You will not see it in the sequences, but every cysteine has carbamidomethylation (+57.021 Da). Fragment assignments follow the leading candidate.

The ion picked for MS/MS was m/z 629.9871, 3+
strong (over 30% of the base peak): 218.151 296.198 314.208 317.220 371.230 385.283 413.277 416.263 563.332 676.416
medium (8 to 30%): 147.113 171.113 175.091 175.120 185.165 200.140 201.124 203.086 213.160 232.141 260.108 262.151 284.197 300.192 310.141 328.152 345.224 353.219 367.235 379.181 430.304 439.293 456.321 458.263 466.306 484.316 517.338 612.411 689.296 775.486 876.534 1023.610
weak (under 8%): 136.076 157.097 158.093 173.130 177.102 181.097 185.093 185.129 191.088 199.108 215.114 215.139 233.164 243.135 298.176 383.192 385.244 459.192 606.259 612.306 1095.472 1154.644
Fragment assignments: y1 +R 175.120; y2 +G 232.141; y3 +L 345.224; y4 +A 416.263; y5 +F 563.332; y6 +L 676.416; y7 +V 775.486; y8 +T 876.534; y9 +F 1023.610; y10 +M 1154.644; b2 +AM 203.086; b3 +G 260.108; y1-NH3 158.093; y2-NH3 215.114; b10-H2O 1095.472; a2 175.091; int(TVL-H2O) 296.198; int(PTE-H2O) 310.141; int(TVL) 314.208; int(PTE) 328.152; int(PTEM) 459.192; int(PTEMF) 606.259
Interpretation: AMGFPTEMFTVLFALGR
Confidence: very high
Runners-up: none found
Elemental formula: C88H134N20O22S2; Intensity explained: 46%; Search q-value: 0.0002; Neutral mass: 1886.939 Da

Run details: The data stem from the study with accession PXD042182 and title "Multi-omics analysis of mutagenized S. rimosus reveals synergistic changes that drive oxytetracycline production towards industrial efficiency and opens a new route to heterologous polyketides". The sample was obtained from Streptomyces rimosus subsp. rimosus. The sample: material: cells. Enzymatic digestion was performed using trypsin. Measured on Q Exactive HF. These are deconvoluted peaks, so an ion of higher charge, the precursor included, can appear at its 1+ m/z.